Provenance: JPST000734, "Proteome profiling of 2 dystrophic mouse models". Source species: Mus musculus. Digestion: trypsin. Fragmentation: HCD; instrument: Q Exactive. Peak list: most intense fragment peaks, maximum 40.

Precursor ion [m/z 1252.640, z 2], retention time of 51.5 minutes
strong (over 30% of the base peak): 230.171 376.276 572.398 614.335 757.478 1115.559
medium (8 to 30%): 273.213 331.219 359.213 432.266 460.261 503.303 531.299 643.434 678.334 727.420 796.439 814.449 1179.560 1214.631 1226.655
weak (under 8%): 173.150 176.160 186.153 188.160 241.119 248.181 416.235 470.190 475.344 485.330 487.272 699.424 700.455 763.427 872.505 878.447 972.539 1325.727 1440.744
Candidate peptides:
* (tmt)-ETAM(ox)LSWDVPE(me)NDGGAPVK(tmt) [0.85]
* something else [0.15]
Modified residues: a TMT 6/10/11-plex tag on the N-terminus, oxidation on M4, methylation on E11 and a TMT 6/10/11-plex tag on K19 | Elemental formula: C104[13C]8H176N24[15N]2O36S | Calculated mass: 2503.2670 Da | Intensity explained: 89% | Bonds covered: 15 of 18 | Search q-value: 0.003 | Protein match: Titin (Ttn, A2ASS6) | Protein positions: 28081-28099 | Taxon: Mus musculus
Annotated peaks: 572.398 is y3, 376.276 is y1, 230.171 is tag ion, 757.478 is y6, 614.335 is b4-CH4SO, 1115.559 is b8-CH4SO, 531.299 is b3, 460.261 is b2, 359.213 is b1, 1226.655 is y10, 331.219 is a1, 727.420 is b5-CH4SO, 678.334 is b4, 814.449 is b6-CH4SO, 643.434 is y4, 1179.560 is b8, 1214.631 is b9-CH4SO, 432.266 is a2, 503.303 is a3, 470.190 is int(PE(me)ND), 1325.727 is y11, 872.505 is y7, 700.455 is y5, 241.119 is int(PE(me)), 475.344 is y2, 878.447 is b6, 1440.744 is y12